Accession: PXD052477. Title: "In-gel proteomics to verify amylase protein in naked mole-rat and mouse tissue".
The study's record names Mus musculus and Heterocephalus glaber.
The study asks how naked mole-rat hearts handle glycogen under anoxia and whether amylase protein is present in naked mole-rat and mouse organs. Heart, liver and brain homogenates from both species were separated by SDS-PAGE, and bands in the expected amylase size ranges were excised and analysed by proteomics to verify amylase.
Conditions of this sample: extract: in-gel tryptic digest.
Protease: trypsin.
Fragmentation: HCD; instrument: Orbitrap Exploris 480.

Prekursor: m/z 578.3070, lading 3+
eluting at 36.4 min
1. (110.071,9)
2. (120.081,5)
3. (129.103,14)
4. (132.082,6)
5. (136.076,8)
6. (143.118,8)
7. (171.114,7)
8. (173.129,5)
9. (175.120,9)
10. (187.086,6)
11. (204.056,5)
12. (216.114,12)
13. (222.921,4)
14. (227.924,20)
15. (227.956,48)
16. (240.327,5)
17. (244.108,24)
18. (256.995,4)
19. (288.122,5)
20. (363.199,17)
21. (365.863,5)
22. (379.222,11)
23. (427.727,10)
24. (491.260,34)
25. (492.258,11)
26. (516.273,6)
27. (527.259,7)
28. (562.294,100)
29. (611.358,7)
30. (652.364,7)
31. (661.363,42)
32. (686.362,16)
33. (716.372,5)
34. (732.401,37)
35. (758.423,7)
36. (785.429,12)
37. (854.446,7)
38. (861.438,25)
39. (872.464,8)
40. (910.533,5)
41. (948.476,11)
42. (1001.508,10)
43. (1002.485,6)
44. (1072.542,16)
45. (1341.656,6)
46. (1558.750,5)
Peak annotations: 175.120: y1; 363.199: y3; 491.260: y4; 562.294: y5; 661.363: y6; 732.401: y7; 861.438: y8; 948.476: y9; 244.108: b2; 686.362: b6; 785.429: b7; 872.464: b8; 1001.508: b9; 1072.542: b10; 854.446: b8-H2O; 427.727: b8-H2O²⁺; 216.114: a2; 143.118: int AV-CO; 171.114: int AV; 288.122: int SEA
Ranked matches:
1) GWLKSNVSEAVAQSTR (confident, 99%)
Modified residues: none; Precursor mass error: +5.1 ppm; Bond coverage: 10 of 15; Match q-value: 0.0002; Precursor neutral mass: 1731.899 Da; Residues whose order the peaks leave open: G1-W2, L3-N6, S14-T15